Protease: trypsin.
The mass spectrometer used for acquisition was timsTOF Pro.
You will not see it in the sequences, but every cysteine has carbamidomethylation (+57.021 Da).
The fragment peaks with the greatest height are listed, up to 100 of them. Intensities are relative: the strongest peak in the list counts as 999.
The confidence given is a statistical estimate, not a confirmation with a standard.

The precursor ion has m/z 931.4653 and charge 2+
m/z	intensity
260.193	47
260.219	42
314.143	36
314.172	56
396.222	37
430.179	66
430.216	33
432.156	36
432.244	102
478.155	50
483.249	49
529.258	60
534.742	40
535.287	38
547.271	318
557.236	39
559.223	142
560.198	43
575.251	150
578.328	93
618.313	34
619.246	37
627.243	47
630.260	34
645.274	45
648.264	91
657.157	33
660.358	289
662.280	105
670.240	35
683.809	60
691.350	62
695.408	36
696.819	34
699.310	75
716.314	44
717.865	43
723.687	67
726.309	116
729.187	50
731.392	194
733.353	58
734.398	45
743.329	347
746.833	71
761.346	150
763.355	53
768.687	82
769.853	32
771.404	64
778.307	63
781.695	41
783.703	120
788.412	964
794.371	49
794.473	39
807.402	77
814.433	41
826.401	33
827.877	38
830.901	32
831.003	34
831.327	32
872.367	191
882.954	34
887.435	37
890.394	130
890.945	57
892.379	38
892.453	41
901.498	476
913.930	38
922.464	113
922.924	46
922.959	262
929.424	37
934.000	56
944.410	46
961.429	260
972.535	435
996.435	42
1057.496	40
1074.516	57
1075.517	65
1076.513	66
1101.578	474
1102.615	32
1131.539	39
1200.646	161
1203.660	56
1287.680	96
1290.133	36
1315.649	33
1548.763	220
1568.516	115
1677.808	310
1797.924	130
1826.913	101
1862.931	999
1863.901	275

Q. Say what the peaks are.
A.
  260.193 y(2)
  314.172 b(3)
  432.244 y(4)
  529.258 y(5)-H2O
  547.271 y(5)
  557.236 b(5)-H2O
  575.251 b(5)
  660.358 y(6)
  662.280 b(6)
  717.865 y(14)++
  731.392 y(7)
  733.353 a(7)
  743.329 b(7)-H2O
  761.346 b(7)
  788.412 y(8)
  830.901 y(16)-NH3++
  872.367 b(8)-H2O
  887.435 y(17)-NH3++
  890.394 b(8)
  901.498 y(9)
  922.464 precursor-H2O++
  922.959 precursor-NH3++
  944.410 b(9)-NH3
  961.429 b(9)
  972.535 y(10)
  1057.496 b(10)-NH3
  1074.516 b(10)
  1075.517 b(10) iso1
  1076.513 b(10) iso2
  1101.578 y(11)
  1131.539 b(11)
  1200.646 y(12)
  1287.680 y(13)
  1315.649 b(13)
  1548.763 y(15)
  1677.808 y(16)

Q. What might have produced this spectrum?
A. AIENM[+15.9949]SVEALGALDGDLK - secure